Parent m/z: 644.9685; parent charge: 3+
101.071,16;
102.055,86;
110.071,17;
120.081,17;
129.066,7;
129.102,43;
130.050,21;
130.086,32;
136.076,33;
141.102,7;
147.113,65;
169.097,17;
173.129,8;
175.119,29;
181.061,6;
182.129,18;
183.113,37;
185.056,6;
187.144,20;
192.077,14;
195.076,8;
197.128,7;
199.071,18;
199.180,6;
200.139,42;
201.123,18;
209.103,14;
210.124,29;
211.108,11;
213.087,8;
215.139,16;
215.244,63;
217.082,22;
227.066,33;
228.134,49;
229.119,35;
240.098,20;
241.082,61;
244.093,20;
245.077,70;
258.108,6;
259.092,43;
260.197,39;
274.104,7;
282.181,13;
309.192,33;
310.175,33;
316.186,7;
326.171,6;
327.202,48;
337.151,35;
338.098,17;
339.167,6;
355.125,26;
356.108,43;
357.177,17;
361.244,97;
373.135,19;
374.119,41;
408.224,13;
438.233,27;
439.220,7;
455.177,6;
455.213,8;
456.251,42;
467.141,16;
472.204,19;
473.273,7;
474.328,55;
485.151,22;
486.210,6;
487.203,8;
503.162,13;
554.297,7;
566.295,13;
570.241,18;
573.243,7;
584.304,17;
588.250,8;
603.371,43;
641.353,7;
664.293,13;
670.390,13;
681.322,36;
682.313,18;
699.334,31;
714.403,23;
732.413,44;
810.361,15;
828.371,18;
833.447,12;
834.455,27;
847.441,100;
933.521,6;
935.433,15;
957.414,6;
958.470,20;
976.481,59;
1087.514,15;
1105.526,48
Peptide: QVVEQDEEEDEELTLK 99%
Modified residues: none
Elemental formula: C80H129N19O36
Theoretical neutral mass: 1931.8848 Da
Precursor error: -0.6 ppm
Share of listed intensity explained: 71%
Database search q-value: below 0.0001
Protein match: Presenilin-1 (PSEN1, P49768)
Position in protein: 61-76
Protein's organism: Homo sapiens
Observed mass: 1931.884 Da
Interpreted peaks: y1 147.11, y2 260.20, y3 361.24, y4 474.33, y5 603.37, y6 732.41, y7 847.44, y8 976.48, y9 1105.53, b2 228.13, b3 327.20, b5 584.30, b6 699.33, b7 828.37, b8 957.41, y1-H2O 129.10, y1-NH3 130.09, y6-H2O 714.40, y8-H2O 958.47, y9-H2O 1087.51, b2-H2O 210.12, b2-NH3 211.11, b3-H2O 309.19, b3-NH3 310.18, b4-H2O 438.23, b4-NH3 439.22, b5-H2O 566.30, b6-H2O 681.32, b7-H2O 810.36, a1 101.07, a2 200.14, internal LT-CO 187.14, internal LT-H2O 197.13, internal VE-CO 201.12, internal LT 215.14, internal DE-CO 217.08, internal DE-H2O 227.07, internal VE 229.12, internal EQ-H2O 240.10, internal EE-H2O 241.08, internal QD 244.09, internal DE 245.08, internal EQ 258.11, internal EE 259.09, internal VEQ-H2O 339.17, internal EQD-H2O 355.13, internal DEE-H2O 356.11, internal VEQ 357.18, internal EQD 373.14, internal DEE 374.12, internal VEQD 472.20, internal DEEL 487.20, internal DEEE 503.16, immonium E 102.06

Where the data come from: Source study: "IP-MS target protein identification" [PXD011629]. Sample conditions: material: SDS-PAGE gel band of immunoprecipitate; treatment: immunoprecipitation with monoclonal antibody; extract: antibody pull-down, in-gel digest. Digestion of the proteins employed trypsin. Fragmentation was done with HCD.